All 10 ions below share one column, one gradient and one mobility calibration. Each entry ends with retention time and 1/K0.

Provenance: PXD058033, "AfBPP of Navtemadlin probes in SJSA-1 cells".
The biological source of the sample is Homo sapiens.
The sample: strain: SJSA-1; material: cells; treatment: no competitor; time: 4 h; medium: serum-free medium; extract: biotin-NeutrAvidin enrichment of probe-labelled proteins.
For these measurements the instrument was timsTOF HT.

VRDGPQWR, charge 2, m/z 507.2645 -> 1/K0 0.853, RT 4.7 min
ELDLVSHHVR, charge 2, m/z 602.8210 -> 1/K0 0.966, RT 7.0 min
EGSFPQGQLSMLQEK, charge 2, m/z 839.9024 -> 1/K0 1.113, RT 13.4 min
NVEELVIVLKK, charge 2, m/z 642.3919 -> 1/K0 0.990, RT 13.8 min
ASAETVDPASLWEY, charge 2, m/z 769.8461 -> 1/K0 1.029, RT 18.2 min
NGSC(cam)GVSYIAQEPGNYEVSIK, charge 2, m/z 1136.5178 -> 1/K0 1.247, RT 12.7 min
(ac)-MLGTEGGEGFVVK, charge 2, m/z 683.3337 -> 1/K0 1.055, RT 16.6 min
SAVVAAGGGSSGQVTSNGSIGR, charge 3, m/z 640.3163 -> 1/K0 0.950, RT 6.5 min
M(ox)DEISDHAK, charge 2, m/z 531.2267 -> 1/K0 0.860, RT 2.7 min
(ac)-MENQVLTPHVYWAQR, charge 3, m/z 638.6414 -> 1/K0 0.913, RT 15.9 min